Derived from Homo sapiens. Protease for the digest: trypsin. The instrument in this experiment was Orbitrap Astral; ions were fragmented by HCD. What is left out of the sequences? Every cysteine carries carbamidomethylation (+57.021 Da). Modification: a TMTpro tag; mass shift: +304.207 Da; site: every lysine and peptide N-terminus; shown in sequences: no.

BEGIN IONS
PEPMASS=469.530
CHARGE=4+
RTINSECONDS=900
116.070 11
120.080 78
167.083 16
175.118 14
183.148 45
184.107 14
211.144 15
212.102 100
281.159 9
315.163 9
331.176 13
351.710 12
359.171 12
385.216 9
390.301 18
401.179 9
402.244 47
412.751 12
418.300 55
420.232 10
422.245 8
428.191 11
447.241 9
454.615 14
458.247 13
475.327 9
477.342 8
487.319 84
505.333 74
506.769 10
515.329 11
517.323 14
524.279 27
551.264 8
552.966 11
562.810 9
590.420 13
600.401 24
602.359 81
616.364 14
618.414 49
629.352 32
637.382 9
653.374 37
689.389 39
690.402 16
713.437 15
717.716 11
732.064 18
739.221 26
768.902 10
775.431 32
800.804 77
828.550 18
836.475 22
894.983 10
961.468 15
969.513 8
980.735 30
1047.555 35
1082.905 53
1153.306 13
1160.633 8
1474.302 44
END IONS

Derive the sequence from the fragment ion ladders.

The precursor ion (m/z 469.530, charge 4+) has a neutral mass of 1874.091 Da.

y ions, from the C-terminus, starting at water plus a proton (19.018):
y1 175.118: +156.100 = R
y3 402.244: +227.126 = a mass that would fit A + R, or L/I + N, or Q + V
y4 515.329: +113.085 = L/I
y5 602.359: +87.030 = S
y6 689.389: +87.030 = S
y7 836.475: +147.086 = F
y9 1047.555: +211.080 = a mass that would fit N + P
y10 1160.633: +113.078 = L/I
The last y ion falls 714.47 short of MH+, which corresponds to a gap that this step does not resolve

b series, N-terminal end first, starting from the mass of a proton (1.007):
b1 418.300: +417.293 = L/I with the terminal +304.21
b2 505.333: +87.033 = S
b3 618.414: +113.081 = L/I
b5 828.550: +210.136 = a mass that would fit L/I + P

Between the cleavages of b 618.414 and y 1160.633, by the precursor mass: 97.06 = P

Result: LSLPL[211.080]FSSL[227.126]R, incomplete where a mass is shown. Leu and Ile weigh the same, so both are written L.

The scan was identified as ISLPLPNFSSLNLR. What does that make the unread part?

211.080 Da is PN, whose residues add up to 211.096.
227.126 Da is NL, whose residues add up to 227.127.
Calculated mass 1874.095 Da; observed 1874.091 Da.

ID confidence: 99%
Assignments: 120.08 = imm(F), 175.12 = y(1), 183.15 = internal-LP-28, 184.11 = internal-PN-28, 211.14 = internal-LP, 212.10 = internal-PN, 315.16 = internal-SLN, 359.17 = internal-PNF, 385.22 = y(3)-17, 390.30 = a(1), 402.24 = y(3), 418.30 = b(1), 477.34 = a(2), 487.32 = b(2)-18, 505.33 = b(2), 515.33 = y(4), 524.28 = y(9)^2+, 590.42 = a(3), 600.40 = b(3)-18, 602.36 = y(5), 618.41 = b(3), 629.35 = y(11)^2+, 689.39 = y(6), 828.55 = b(5), 836.48 = y(7), 1047.56 = y(9), 1160.63 = y(10)